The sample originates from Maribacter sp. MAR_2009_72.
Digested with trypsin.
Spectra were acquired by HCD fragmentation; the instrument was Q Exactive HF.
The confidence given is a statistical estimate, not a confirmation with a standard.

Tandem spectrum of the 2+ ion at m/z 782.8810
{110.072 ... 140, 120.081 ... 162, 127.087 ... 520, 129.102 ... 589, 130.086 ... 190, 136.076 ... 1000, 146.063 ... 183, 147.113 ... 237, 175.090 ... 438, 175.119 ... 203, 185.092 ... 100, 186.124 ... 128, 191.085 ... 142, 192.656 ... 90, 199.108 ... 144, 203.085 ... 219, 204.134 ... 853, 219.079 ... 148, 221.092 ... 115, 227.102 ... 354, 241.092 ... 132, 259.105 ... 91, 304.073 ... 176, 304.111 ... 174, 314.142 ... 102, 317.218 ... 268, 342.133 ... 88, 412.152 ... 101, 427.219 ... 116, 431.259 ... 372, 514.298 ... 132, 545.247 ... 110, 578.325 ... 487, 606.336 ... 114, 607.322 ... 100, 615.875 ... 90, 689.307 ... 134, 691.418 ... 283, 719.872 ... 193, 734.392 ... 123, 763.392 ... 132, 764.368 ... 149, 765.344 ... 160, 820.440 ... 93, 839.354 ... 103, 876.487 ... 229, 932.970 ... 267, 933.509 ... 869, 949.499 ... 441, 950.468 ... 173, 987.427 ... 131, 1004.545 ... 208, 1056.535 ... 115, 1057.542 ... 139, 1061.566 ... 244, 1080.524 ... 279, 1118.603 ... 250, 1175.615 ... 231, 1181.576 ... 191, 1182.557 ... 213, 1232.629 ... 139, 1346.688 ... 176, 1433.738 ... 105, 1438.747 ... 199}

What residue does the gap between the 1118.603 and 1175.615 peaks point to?
The peaks are 57.012 apart, matching glycine (G) with residue mass 57.021.

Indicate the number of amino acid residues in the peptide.
It has 18 residues.

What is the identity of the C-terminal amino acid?
K, that is, lysine.

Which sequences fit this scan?
MSGGGGGGAGGQIFNIGK, probability 0.99

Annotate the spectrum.
147.113 [y1 +K]; 204.134 [y2 +G]; 317.218 [y3 +I]; 431.259 [y4 +N]; 578.325 [y5 +F]; 691.418 [y6 +I]; 876.487 [y8 +GQ]; 933.509 [y9 +G]; 1004.545 [y10 +A]; 1061.566 [y11 +G]; 1118.603 [y12 +G]; 1175.615 [y13 +G]; 1232.629 [y14 +G]; 1346.688 [y16 +GG]; 219.079 [b2 +MS]; 987.427 [b13]; 129.102 [y1-H2O]; 130.086 [y1-NH3]; 186.124 [y2-H2O]; 191.085 [a2]; 314.142 [internal AGGQ]; 120.081 [immonium F]

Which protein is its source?
ATP-dependent zinc metalloprotease FtsH (ftsH, A0A1H4J9T0, Maribacter dokdonensis), residues 162 to 179 (not unique: other genes encoding it, 1).

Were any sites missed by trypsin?
No missed sites.

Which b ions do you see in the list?
b2 and b13.